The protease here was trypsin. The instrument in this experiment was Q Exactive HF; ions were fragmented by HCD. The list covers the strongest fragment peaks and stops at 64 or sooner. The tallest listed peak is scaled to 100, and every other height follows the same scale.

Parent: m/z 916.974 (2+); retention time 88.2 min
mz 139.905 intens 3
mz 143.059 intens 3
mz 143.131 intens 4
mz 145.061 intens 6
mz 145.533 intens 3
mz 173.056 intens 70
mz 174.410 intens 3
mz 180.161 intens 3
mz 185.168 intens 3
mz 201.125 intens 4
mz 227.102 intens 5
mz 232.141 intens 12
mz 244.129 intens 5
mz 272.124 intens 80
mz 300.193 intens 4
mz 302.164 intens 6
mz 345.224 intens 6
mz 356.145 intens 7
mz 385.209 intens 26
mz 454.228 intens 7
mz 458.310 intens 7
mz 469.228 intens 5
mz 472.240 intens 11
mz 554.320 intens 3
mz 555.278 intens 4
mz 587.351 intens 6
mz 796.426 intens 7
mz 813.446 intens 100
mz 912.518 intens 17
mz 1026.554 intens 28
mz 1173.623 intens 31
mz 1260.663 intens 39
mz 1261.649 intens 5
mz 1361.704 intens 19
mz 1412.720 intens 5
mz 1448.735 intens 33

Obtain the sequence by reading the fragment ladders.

Precursor record: m/z 916.974 | charge 2+ | neutral mass 1831.933 Da.

y series, read from the C-terminus, starting from water plus a proton (19.018):
y2 232.141: +213.123 = a gap consistent with G + R, or N + V
y3 345.224: +113.083 = L/I
y4 458.310: +113.086 = L/I
y5 587.351: +129.041 = E
y7 813.446: +226.095 = a gap consistent with E + P
y8 912.518: +99.072 = V
y9 1026.554: +114.036 = N
y10 1173.623: +147.069 = F
y11 1260.663: +87.040 = S
y12 1361.704: +101.041 = T
y13 1448.735: +87.031 = S
Gap between the last y ion and the whole peptide (MH+): 384.21 = a stretch that the mass alone does not identify

Here is the b series, read from the N-terminus and starting from a proton (1.007):
b 173.056: +172.049 = a gap consistent with D + G
b 272.124: +99.068 = V
b 385.209: +113.085 = L/I
b 472.240: +87.031 = S

What the steps support is [gap 172.049]VLSTSFNV[gap 226.095]ELL[gap 213.123]; they leave the rest open. I and L are not distinguished.

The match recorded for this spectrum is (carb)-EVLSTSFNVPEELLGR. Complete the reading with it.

172.049 = (carb)-E (calculated 172.048)
226.095 = PE (calculated 226.095)
213.123 = GR (calculated 213.123)
Its calculated mass is 1831.932 Da, and the precursor gives 1831.933.

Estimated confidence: fairly high
What each peak is: 232.141 (y2), 345.224 (y3), 458.310 (y4), 587.351 (y5), 813.446 (y7), 912.518 (y8), 1026.554 (y9), 1173.623 (y10), 1260.663 (y11), 1361.704 (y12), 1448.735 (y13), 173.056 (b1), 272.124 (b2), 385.209 (b3), 472.240 (b4), 796.426 (y7-NH3), 454.228 (b4-H2O), 555.278 (b5-H2O), 145.061 (a1), 244.129 (a2), 201.125 (internal LS), 227.102 (internal PE), 300.193 (internal VLS), 356.145 (internal PEE), 469.228 (internal PEEL)